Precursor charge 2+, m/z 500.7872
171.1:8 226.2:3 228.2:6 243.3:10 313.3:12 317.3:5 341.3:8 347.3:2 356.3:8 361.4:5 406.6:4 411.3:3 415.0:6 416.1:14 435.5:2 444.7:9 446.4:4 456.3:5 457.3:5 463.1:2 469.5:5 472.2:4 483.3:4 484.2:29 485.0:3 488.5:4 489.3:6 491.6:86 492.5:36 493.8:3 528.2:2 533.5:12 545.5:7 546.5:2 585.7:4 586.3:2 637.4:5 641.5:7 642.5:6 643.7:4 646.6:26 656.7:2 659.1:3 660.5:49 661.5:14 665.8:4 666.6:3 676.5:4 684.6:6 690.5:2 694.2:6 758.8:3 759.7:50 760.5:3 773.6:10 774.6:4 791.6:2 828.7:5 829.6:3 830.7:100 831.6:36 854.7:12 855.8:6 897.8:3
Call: GLGLDEVGIK (high)
PTMs: none; Molecular formula: C44H77N11O15; Mass error: -0.2 ppm; Intensity explained: 57%; Cleavages seen: 6 of 9; Observed mass: 999.560 Da; Residues whose order the peaks leave open: G1-L2, E6-V7, G8-I9
Matched peaks: 830.7 is y8, 491.6 is parent-H2O²⁺, 660.5 is y6, 831.6 is y8 M+1, 416.1 is y8²⁺, 661.5 is y6 M+1, 313.3 is a4, 854.7 is b9, 773.6 is y7, 243.3 is y2-NH3, 341.3 is b4, 171.1 is b2, 545.5 is y5, 228.2 is b3, 855.8 is b9 M+1, 684.6 is b7, 456.3 is b5, 317.3 is y3, 774.6 is y7 M+1, 546.5 is y5 M+1

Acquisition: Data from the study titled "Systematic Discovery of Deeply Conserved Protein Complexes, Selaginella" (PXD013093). Sample species: Selaginella moellendorffii. Recorded for this sample: run type: fraction series; material: green tissue; extract: native protein extract, size exclusion chromatography; fraction: SEC fraction 20. Proteins were cut into peptides with trypsin. Mass spectrometer used: Orbitrap Fusion Lumos. Fragment masses are of low resolution, good to about 0.5 m/z.